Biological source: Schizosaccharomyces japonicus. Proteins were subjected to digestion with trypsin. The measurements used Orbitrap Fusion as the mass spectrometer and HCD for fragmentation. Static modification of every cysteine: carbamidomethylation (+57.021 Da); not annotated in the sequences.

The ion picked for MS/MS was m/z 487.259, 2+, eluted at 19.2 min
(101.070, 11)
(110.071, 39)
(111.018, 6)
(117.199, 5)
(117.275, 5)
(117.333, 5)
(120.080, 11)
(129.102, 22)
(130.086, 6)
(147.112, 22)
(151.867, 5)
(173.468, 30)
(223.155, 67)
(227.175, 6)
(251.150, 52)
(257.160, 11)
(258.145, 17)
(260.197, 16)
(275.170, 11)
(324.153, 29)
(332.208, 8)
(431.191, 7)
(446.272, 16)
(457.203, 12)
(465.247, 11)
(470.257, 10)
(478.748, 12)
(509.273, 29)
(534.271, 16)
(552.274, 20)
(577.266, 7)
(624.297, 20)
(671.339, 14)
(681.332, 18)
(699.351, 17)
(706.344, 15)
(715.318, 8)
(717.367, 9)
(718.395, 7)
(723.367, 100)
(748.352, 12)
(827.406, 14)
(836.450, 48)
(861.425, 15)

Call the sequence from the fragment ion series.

Taking the precursor at m/z 487.259 with its charge of 2+, we get a neutral mass of 972.503 Da.

Reading the y ions from the C-terminus, with water plus a proton (19.018) as the start:
y1 147.112: +128.094 = K
y2 275.170: +128.058 = Q
y4 509.273: +234.103 = a gap that may be A + Y, or F + S, or H + P (this step gives no order)
y5 624.297: +115.024 = D
y6 723.367: +99.070 = V
y7 836.450: +113.083 = L/I
Last y -> MH+ (whole peptide): 137.06 = H

Beginning at a proton (1.007), read the b ions from the N-terminus:
b2 251.150: +250.143 = a gap that may be H + L/I (this step gives no order)
b4 465.247: +214.097 = a gap that may be D + V (this step gives no order)
b5 552.274: +87.027 = S
b6 699.351: +147.077 = F
b7 827.406: +128.055 = Q
Remainder from the last b ion to MH+ minus water: 128.09 = K

So the match is HIVDSFQK, and its mass works out to 972.503 Da. The masses do not tell L from I, so that choice is not read from the ladders.

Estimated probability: 0.99
Ions assigned: 147.112 -> y1, 275.170 -> y2, 509.273 -> y4, 624.297 -> y5, 723.367 -> y6, 836.450 -> y7, 251.150 -> b2, 465.247 -> b4, 552.274 -> b5, 699.351 -> b6, 827.406 -> b7, 129.102 -> y1-H2O, 130.086 -> y1-NH3, 257.160 -> y2-H2O, 258.145 -> y2-NH3, 706.344 -> y6-NH3, 332.208 -> b3-H2O, 534.271 -> b5-H2O, 681.332 -> b6-H2O, 223.155 -> a2, 478.748 -> precursor-NH3²⁺, 101.070 -> Imm-Q, 110.071 -> Imm-H, 120.080 -> Imm-F